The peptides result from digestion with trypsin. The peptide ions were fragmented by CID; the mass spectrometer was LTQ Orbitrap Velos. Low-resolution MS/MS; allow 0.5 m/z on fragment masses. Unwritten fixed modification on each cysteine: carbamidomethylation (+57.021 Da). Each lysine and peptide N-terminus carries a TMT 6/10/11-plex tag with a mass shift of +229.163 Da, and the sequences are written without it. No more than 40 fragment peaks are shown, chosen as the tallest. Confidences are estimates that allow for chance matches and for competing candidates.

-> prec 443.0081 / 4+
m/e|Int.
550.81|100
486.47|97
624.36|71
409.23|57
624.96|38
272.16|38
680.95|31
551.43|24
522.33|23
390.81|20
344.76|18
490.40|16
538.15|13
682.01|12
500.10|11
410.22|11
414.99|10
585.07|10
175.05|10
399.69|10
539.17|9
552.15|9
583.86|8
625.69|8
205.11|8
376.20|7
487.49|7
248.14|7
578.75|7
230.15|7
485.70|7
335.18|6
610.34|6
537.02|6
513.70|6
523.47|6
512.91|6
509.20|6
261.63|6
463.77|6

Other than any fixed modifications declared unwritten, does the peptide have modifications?
No, nothing to report.

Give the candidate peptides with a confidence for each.
TKPADEFIHPR, probability 0.99

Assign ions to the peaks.
175.05  y1
205.11  y3²⁺
272.16  y2
335.18  y5²⁺
344.76  b2²⁺
390.81  y6-H2O²⁺
399.69  y6²⁺
409.23  y3
410.22  y3 13C
486.47  b5²⁺
500.10  b9³⁺
522.33  y4
523.47  y4 13C
550.81  b6²⁺
624.36  b7²⁺
680.95  b8²⁺